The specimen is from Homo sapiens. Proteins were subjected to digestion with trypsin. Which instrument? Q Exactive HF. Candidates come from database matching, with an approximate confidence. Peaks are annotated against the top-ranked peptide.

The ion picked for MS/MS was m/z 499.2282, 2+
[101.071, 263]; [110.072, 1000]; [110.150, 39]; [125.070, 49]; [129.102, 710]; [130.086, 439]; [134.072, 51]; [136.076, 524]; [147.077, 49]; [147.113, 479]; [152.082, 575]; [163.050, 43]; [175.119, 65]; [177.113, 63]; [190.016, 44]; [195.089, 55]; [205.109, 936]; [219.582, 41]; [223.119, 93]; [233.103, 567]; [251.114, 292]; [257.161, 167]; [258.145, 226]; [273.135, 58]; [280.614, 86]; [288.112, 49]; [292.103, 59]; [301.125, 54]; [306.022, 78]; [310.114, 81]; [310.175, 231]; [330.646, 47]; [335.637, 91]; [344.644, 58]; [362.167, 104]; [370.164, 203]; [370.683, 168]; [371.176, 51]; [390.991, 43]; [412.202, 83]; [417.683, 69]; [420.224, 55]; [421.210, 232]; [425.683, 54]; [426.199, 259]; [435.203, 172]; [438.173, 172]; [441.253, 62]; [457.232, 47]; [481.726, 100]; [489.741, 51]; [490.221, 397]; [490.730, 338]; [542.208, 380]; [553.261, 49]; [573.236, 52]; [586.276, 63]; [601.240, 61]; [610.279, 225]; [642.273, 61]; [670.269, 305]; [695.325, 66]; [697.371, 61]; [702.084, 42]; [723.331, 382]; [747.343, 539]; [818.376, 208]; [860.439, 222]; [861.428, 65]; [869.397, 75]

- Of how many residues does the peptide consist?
  Peptide length = 8 residues.

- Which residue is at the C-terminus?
  Residue: lysine (K).

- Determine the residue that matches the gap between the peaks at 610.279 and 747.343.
  The residue mass of histidine (H) is 137.059, which matches the gap of 137.064.

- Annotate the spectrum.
  147.11 y1+ | 310.18 y2+ | 553.26 y4+ | 610.28 y5+ | 747.34 y6+ | 818.38 y7+ | 251.11 b2+ | 280.61 b5++ | 344.64 b6++ | 129.10 y1-H2O+ | 130.09 y1-NH3+ | 420.22 y3-H2O+ | 421.21 y3-NH3+ | 233.10 b2-H2O+ | 370.16 b3-H2O+ | 542.21 b5-H2O+ | 670.27 b6-H2O+ | 335.64 b6-H2O++ | 152.08 a1+ | 223.12 a2+ | 490.22 p-H2O++ | 195.09 int(HG) | 310.11 int(HGD) | 438.17 int(HGDQ) | 101.07 imm. Q | 110.07 imm. H | 136.08 imm. Y

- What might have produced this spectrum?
  (ac)-HAHGDQYK (fairly confident)